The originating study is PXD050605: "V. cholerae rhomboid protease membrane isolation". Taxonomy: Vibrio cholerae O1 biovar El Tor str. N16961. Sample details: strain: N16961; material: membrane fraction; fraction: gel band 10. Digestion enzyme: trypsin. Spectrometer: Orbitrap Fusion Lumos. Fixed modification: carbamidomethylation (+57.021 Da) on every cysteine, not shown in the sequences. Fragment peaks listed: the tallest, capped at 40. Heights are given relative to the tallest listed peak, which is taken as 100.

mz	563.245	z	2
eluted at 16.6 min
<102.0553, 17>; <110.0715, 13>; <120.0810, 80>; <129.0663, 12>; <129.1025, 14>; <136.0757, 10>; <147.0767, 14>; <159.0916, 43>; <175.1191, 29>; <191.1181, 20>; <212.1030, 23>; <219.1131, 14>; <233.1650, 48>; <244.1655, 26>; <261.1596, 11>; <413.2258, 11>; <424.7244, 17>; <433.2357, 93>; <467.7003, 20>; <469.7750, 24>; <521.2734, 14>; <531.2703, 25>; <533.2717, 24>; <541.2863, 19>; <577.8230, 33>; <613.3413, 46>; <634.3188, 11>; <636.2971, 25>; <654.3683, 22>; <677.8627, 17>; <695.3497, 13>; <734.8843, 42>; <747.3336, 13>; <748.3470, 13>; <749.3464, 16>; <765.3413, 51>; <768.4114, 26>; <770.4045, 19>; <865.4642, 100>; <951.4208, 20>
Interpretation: SSWEDYNPK
Estimated probability: 99%
Alternatives: n/a
Monoisotopic mass: 1124.4775 Da | Explained intensity: 25% | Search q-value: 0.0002 | Protein: Uncharacterized protein (VC_1492, Q9KRZ1) | Protein's organism: Vibrio cholerae | Observed mass: 1124.475 Da | Order taken from the database: Y6-N7, P8-K9
Peak annotations:
765.34  y6
159.09  W immonium
244.17  y2
636.30  y5
467.70  y7-NH3(2+)
951.42  y7
102.06  E immonium
129.10  y1-H2O
147.08  a2
521.27  y4
747.33  y6-H2O
136.08  Y immonium
Probably co-isolated: FLPNLQTHR/2 at m/z 563.31, with y1 175.12, b2 261.16, y3 413.23, y4 541.29, y5 654.37, y6 768.41, y7 865.46